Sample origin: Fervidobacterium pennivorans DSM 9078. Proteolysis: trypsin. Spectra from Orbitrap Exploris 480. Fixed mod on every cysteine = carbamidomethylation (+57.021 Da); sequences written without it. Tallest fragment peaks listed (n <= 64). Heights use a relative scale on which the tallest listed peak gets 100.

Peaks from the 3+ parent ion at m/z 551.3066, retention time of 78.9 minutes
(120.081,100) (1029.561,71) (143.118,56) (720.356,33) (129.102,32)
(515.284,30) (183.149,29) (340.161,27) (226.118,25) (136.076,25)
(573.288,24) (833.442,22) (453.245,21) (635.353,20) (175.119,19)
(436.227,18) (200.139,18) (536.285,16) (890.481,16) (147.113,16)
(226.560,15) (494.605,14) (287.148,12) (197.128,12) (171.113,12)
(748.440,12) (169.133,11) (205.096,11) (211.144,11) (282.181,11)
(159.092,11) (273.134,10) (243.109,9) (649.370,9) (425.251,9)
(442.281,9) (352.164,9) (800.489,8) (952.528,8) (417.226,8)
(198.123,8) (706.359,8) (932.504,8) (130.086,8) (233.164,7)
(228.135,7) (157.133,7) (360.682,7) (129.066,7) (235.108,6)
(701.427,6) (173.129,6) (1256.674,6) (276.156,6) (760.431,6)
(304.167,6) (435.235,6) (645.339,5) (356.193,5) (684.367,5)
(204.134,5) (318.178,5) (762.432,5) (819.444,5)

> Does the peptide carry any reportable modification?
No.

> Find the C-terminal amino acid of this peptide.
Arginine, i.e. R.

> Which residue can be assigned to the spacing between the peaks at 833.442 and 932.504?
Measured gap 99.062 versus residue mass 99.068: a match to valine (V).

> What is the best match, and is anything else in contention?
GIPQNIPVLFHNFR
Confidence in the match: 99%

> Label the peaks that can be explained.
y1	175.119
y3	436.227
y4	573.288
y4++	287.148
y5	720.356
y5++	360.682
y6	833.442
y6++	417.226
y7	932.504
y8	1029.561
y8++	515.284
y12+++	494.605
b2	171.113
y5-NH3++	352.164
y11-NH3++	684.367
a2	143.118
int. PV-CO	169.133
int. IP-CO	183.149
int. PV	197.128
int. PQ-CO	198.123
int. NI-CO	200.139
int. IP	211.144
int. PQ	226.118
int. NI	228.135
int. QN	243.109
int. PQN	340.161
int. QNI	356.193
int. IPQN	453.245
int. PQNIPV	649.370
imm. F	120.081